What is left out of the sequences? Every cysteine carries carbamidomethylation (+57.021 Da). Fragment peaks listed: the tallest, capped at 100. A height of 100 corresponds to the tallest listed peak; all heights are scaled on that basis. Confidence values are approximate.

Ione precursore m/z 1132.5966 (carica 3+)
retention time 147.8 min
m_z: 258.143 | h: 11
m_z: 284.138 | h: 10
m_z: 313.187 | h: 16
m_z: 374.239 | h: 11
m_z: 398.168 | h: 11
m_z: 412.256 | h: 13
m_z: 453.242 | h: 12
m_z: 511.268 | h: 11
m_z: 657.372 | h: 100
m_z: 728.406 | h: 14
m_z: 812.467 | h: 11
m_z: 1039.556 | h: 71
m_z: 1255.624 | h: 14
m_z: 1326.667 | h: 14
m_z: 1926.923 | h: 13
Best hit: QLAVLSAFLGPDQTATETLLATDPDVAPWVQK, 90%
Elemental formula: C154H243N37O49; Calculated monoisotopic mass: 3394.7660 Da; Mass error: +0.6 ppm; Cleavages seen: 8 of 31; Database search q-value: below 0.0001; Precursor neutral mass: 3394.768 Da; Order not fixed by the main ion series: Q1-A3, L5-L20, T22-D23, P24-V26, P28-W29, V30-K32
Marked peaks: 258.143 y2-NH3+ | 284.138 internal PW | 313.187 b3+ | 374.239 y3+ | 398.168 internal GPDQ | 412.256 b4+ | 511.268 internal PWVQ | 657.372 y5+ | 728.406 y6+ | 812.467 b8-H2O+ | 1039.556 y9+ | 1255.624 y11+ | 1326.667 y12+

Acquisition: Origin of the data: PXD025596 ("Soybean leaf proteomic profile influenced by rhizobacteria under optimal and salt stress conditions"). The biological material was derived from Glycine max. Sample details: material: leaf; setting: growth chamber, vermiculite; time: 28 days after planting. Digestion: trypsin. The data come from Q Exactive HF.